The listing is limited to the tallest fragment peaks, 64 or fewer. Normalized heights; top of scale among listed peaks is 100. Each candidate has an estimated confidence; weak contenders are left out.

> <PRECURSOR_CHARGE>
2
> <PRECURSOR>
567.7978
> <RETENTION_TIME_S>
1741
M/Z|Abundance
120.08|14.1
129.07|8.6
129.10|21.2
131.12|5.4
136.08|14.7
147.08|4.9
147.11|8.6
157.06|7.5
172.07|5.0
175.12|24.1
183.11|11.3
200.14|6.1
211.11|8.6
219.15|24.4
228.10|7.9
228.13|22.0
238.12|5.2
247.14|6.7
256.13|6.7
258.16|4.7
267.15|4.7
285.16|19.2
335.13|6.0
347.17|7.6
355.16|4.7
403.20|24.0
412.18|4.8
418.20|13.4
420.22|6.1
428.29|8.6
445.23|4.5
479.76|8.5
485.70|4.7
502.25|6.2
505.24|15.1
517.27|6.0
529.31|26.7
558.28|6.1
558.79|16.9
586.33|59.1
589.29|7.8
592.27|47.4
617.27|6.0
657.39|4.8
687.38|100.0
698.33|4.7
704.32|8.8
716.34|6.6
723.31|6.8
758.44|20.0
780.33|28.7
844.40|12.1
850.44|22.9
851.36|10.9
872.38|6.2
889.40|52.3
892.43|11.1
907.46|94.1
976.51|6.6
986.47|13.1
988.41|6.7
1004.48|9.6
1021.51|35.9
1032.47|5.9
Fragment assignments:
175.12,y(1)
529.31,y(5)
586.33,y(6)
687.38,y(7)
850.44,y(8)
907.46,y(9)
1021.51,y(10)
228.13,b(2)
285.16,b(3)
445.23,y(9)-H2O 2+
1004.48,y(10)-NH3
502.25,y(10)-H2O 2+
211.11,b(2)-NH3
267.15,b(3)-H2O
200.14,a(2)
558.79,precursor-H2O 2+
172.07,int(NG)
238.12,int(TGP-H2O)
256.13,int(TGP)
335.13,int(NGY)
136.08,immonium Y
Peptide call: INGYTGPGTVR, 0.99
Chemical formula: C49H79N15O16 | Theoretical neutral mass: 1133.5829 Da | Precursor error: -1.7 ppm | Matched intensity: 50% | Bond coverage: 7 of 10 | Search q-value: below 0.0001 | Taxon: Homo sapiens | Observed mass: 1133.581 Da

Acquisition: Material from Homo sapiens was analysed. Recorded for this sample: strain: U2OS; material: cells; genotype: overexpression of TMEM55B-GFP; extract: GFP immunoprecipitation, gel bands. Protease used: trypsin. The fragmentation method was HCD, and the measurements were made on Orbitrap Fusion Lumos.